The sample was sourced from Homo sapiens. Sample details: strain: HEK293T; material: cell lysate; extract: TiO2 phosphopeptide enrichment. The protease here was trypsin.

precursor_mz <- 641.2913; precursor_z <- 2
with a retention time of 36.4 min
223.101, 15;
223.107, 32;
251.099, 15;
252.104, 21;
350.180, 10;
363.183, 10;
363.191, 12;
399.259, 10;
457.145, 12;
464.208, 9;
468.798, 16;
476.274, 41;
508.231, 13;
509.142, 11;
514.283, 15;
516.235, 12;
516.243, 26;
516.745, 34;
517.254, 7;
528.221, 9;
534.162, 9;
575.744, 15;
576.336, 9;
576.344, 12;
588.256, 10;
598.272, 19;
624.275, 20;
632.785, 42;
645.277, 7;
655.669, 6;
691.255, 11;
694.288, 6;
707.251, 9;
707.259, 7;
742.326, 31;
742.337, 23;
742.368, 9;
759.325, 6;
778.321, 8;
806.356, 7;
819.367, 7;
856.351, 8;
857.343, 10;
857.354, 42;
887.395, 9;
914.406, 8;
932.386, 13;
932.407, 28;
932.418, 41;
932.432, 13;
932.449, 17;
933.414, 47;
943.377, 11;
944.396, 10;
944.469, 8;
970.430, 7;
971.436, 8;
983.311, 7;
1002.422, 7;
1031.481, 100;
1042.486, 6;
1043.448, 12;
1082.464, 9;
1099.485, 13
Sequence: SYVNY[Phospho]VLSEK
Reliability: 99%
Modifications: phosphorylation on Y5; Precursor mass error: -0.7 ppm; Cleavages seen: 6 of 9; Protein's organism: Homo sapiens; Order taken from the database: S1-Y2, S8-K10
Peak annotations:
1031.481,y8
632.785,precursor-NH3 2+
476.274,y4
223.107,a2
932.407,y7
516.243,y8 2+
251.099,b2
363.191,y3
457.145,internal VNY[Phospho]
464.208,b4
707.251,b5
914.406,y7-H2O